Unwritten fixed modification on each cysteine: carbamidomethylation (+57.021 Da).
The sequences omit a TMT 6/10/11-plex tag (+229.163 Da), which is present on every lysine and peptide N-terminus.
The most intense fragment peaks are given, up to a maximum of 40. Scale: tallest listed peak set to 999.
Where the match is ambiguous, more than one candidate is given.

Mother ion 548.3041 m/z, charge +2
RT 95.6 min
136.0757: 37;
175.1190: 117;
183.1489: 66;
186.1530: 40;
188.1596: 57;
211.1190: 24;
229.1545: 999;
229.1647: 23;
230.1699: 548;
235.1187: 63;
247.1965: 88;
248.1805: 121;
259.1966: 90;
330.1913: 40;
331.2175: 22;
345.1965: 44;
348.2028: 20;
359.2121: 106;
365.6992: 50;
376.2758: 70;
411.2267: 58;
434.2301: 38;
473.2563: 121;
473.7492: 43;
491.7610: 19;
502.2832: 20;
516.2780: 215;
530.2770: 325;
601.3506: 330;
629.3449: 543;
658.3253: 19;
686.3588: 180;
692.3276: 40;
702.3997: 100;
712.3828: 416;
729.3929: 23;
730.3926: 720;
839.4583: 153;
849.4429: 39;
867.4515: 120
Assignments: y2+ (229.15) | b1+ (359.21) | b2+ (473.26) | b3+ (530.28) | b4+ (629.34) | b5+ (730.39) | b6+ (867.45) | b6++ (434.23) | y3-H2O+ (348.20) | b5-H2O+ (712.38) | b6-H2O+ (849.44) | b7-H2O++ (473.75) | a1+ (331.22) | a3+ (502.28) | a4+ (601.35) | a5+ (702.40) | a6+ (839.46) | internal HP (235.12) | whole tag (230.17)
Potential peptides:
#1 ENGVTHPI: 0.99
Formula: C45[13C]4H79N12[15N]O15
Theoretical neutral mass: 1094.5923 Da
Mass error: +1.2 ppm
Explained intensity: 77%
Protein match: Synaptic vesicle membrane protein VAT-1 homolog (VAT1, Q99536)
Organism: Homo sapiens
Precursor neutral mass: 1094.594 Da
Residues whose order the peaks leave open: P7-I8

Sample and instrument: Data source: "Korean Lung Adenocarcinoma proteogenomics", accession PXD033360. Sample source (organism): Homo sapiens. Sample conditions: material: lung tissue; clinical group: never-smoker lung adenocarcinoma without EGFR or ALK alteration; extract: tryptic peptides, high-pH reversed-phase fraction, global proteome; fraction: 13. The enzyme used for digestion was trypsin. MS instrument: Q Exactive | fragmentation: HCD.